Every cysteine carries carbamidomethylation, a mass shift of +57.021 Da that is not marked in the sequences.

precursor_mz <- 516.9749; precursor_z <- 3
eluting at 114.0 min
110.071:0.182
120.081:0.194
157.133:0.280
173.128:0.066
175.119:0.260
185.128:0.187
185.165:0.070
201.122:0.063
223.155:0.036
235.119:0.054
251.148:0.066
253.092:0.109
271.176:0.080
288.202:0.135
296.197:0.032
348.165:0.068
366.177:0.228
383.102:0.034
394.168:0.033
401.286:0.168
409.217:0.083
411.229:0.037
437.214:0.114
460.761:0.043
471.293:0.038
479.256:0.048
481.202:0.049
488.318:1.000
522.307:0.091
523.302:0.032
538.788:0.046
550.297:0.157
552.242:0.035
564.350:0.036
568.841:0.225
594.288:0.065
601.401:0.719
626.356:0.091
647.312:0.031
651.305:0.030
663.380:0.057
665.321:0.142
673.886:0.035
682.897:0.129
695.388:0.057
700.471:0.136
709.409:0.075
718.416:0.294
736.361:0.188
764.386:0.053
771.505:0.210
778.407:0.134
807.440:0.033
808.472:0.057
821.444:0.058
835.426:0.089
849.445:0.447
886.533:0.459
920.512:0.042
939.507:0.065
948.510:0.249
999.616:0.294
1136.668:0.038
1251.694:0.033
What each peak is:
175.119	y1
288.202	y2
401.286	y3
488.318	y4
601.401	y5
700.471	y6
771.505	y7
886.533	y8
999.616	y9
1136.668	y10
568.841	y10++
1251.694	y11
626.356	y11++
682.897	y12++
718.416	y13++
185.128	b2
550.297	b5
663.380	b6
778.407	b7
849.445	b8
948.510	b9
271.176	y2-NH3
471.293	y4-NH3
673.886	y12-H2O++
709.409	y13-H2O++
157.133	a2
821.444	a8
920.512	a9
173.128	int(IS-CO)
201.122	int(IS)
223.155	int(HL-CO)
251.148	int(HL)
253.092	int(DH)
366.177	int(LDH)
437.214	int(ALDH)
479.256	int(LDHL)
481.202	int(DHLD)
110.071	immonium H
Candidate peptides:
1. IALDHLDAVISLIR - confident, 99%
Mods: none
Molecular formula: C70H121N19O20
Intensity explained: 80%
Bond coverage: 13 of 13
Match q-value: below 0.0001
Protein match: DNA gyrase subunit A (gyrA, A0ABM5M3A3)
Taxon: Bacillus atrophaeus
Precursor neutral mass: 1547.903 Da
Residues the ladder does not order: none

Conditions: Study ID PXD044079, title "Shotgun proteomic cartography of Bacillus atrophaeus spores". The sample analysed here came from Bacillus atrophaeus ATCC 9372. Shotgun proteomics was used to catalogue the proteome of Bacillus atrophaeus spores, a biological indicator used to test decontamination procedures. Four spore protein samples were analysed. Experimental condition: strain: ATCC 9372; material: spores; extract: SDS-PAGE single band, trypsin digest. Digestion protease: trypsin. Data acquired on Q Exactive HF.